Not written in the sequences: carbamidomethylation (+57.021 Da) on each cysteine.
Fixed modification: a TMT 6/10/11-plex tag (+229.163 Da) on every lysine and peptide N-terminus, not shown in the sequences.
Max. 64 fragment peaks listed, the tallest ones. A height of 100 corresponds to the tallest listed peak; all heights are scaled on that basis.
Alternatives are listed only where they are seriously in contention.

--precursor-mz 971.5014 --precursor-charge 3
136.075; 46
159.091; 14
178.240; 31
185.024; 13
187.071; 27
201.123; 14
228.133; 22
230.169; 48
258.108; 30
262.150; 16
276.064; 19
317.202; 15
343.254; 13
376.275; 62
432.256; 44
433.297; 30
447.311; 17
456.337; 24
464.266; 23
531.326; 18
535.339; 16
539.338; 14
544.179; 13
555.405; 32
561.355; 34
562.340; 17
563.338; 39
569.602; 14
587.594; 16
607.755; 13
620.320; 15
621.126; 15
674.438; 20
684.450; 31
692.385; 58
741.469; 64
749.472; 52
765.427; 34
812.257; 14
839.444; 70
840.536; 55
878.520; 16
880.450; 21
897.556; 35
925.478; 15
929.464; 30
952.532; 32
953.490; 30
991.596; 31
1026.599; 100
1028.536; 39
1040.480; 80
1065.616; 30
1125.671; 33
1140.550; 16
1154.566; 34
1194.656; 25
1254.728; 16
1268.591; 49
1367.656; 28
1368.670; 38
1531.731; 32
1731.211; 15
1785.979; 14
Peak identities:
* 136.075 = immonium Y
* 228.133 = internal AVG
* 230.169 = whole tag
* 262.150 = y2+
* 343.254 = b1+
* 432.256 = y4+
* 456.337 = b2+
* 531.326 = y5+
* 555.405 = b3+
* 684.450 = b4+
* 741.469 = b5+
* 765.427 = y7+
* 840.536 = b6+
* 880.450 = y8+
* 897.556 = b7+
* 1026.599 = b8+
* 1040.480 = y9+
* 1125.671 = b9+
* 1268.591 = y11+
* 1367.656 = y12+
* 1368.670 = y12+ isotope
First choice: ILVEGVGEVQEYVDICDYAVGLSR
How sure: firm, 99%
PTMs: only the fixed ones; Formula: C126[13C]4H207N30[15N]O42S; Mass error: -0.6 ppm; Organism: Felis catus; Observed mass: 2911.482 Da; Stretches of unproven order: Q10-Y12, D14-I15, Y18-A19, G21-L22, S23-R24

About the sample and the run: Sample origin: Felis catus. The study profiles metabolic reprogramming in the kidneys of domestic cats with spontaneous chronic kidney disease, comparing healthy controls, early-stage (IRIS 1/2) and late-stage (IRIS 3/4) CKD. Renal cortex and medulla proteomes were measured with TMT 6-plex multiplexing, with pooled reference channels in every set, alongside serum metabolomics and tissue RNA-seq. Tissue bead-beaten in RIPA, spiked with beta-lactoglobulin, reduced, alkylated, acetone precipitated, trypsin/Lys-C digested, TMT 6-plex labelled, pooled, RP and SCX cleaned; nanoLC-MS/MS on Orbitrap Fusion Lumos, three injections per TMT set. Proteins were proteolysed with trypsin. Tandem mass spectra were obtained on Orbitrap Fusion Lumos.